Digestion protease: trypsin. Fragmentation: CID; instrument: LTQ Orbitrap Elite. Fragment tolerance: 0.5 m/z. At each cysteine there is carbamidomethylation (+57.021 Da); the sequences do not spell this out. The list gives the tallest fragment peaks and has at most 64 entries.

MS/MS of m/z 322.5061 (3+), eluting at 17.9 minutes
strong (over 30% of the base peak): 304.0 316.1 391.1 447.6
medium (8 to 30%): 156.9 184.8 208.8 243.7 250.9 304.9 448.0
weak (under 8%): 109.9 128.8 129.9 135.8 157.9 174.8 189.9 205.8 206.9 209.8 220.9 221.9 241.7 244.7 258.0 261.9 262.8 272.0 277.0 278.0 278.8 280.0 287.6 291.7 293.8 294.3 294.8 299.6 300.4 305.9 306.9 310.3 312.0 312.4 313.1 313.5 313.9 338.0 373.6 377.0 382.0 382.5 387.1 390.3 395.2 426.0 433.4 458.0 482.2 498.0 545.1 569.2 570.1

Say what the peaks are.
338.0 y2 +YR
391.1 y6++
447.6 y7++ +L
184.8 b2 +AL
313.1 b3 +K

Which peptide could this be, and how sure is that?
#1 ALKEEGYR, probability 95%